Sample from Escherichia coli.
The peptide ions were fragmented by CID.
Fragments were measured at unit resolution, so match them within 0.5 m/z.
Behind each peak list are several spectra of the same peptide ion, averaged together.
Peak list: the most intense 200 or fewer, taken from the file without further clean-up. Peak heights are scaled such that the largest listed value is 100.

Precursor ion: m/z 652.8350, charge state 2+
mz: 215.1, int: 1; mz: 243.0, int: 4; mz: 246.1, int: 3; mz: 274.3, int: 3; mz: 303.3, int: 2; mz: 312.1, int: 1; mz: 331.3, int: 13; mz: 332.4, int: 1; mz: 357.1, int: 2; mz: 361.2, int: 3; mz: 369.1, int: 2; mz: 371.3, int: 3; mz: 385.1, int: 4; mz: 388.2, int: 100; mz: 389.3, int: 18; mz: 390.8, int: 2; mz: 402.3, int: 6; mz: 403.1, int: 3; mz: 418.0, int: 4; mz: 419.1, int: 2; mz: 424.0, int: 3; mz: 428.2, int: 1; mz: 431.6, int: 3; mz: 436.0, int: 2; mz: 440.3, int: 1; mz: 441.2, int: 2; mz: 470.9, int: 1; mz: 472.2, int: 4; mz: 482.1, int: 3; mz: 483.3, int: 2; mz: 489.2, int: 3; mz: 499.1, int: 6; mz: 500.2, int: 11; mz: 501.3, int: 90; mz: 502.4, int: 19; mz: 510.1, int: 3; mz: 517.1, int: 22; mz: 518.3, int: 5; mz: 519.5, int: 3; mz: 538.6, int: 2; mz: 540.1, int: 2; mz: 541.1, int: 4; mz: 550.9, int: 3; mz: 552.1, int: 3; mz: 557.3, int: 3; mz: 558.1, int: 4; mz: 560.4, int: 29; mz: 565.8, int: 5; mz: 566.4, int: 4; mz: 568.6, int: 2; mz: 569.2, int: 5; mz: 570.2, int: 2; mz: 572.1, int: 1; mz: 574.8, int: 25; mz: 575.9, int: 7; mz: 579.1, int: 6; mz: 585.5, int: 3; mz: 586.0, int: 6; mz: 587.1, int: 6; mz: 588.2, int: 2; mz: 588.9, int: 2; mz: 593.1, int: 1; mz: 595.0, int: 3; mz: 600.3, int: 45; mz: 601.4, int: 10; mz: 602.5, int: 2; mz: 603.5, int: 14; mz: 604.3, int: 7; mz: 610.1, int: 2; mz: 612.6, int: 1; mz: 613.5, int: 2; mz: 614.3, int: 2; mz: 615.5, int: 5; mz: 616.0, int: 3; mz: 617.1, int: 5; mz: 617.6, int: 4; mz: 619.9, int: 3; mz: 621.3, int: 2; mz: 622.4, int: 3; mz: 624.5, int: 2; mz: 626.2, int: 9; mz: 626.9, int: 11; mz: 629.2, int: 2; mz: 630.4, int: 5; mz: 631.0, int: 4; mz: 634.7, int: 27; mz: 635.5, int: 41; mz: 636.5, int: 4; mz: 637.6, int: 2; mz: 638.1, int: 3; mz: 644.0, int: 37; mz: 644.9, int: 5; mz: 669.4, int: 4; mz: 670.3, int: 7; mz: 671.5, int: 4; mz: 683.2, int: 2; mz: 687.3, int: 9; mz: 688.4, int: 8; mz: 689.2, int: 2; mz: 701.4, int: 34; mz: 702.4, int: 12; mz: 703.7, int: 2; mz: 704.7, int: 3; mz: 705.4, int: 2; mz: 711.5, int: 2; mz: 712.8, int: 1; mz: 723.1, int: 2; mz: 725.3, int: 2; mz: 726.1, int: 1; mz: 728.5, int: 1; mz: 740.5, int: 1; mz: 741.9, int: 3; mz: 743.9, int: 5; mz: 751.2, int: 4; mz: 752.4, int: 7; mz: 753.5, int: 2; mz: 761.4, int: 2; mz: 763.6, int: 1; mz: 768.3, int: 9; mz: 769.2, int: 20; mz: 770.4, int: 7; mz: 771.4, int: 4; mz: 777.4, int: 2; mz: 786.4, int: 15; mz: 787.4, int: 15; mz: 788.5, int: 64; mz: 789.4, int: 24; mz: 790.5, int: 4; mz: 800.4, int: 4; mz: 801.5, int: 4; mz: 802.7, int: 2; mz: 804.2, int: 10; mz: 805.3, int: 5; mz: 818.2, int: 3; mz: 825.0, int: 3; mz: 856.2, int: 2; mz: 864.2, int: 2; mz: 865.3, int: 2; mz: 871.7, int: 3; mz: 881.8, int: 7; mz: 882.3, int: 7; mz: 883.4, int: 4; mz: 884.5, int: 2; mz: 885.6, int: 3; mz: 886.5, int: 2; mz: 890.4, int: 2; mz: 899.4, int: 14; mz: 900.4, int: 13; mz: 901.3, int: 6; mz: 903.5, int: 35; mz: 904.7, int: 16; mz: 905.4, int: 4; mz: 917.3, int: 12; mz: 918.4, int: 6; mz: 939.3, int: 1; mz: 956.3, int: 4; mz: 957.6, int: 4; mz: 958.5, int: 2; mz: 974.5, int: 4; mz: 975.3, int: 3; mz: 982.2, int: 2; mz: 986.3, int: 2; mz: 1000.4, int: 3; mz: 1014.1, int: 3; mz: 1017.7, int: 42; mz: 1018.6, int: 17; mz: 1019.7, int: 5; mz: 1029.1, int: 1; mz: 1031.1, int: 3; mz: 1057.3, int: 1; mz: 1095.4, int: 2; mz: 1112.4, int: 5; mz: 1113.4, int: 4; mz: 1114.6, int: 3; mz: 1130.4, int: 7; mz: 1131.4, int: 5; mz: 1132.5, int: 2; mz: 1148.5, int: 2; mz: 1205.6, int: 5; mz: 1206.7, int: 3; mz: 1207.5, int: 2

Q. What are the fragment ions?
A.
y2 +VR 274.3
y3 +G 331.3
y4 +G 388.2
y5 +L 501.3
y6 +V 600.3
y7 +T 701.4
y8 +S 788.5
y9 +D 903.5
y10 +N 1017.7
y11 +M 1148.5
y11++ 574.8
y12 +G 1205.6
y12++ 603.5
b4 402.3
b5 +D 517.1
b7 +ST 705.4
b8 +V 804.2
b9 +L 917.3
b10 +G 974.5
b4-NH3 385.1
b5-H2O 499.1
b5-NH3 500.2
b7-H2O 687.3
b8-H2O 786.4
b9-H2O 899.4
a5 489.2
precursor-H2O++ 644.0
y4 13C 389.3
y5 13C 502.4
y6 13C 601.4
y7 13C 702.4
y8 13C 789.4
b8 13C 805.3
b9 13C 918.4
y10 13C 1018.6
y12 13C 1206.7

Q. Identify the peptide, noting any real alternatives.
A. VGMNDSTVLGGVR (99%)

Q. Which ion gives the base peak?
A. You are looking at y4 at m/z 388.2, which corresponds to the last 4 residues (GGVR), charge 1+.

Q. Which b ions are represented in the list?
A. b4, b5, b7, b8, b9 and b10.

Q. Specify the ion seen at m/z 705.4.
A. m/z 705.4 corresponds to b7, i.e. the first 7 residues (VGMNDST), charge 1+.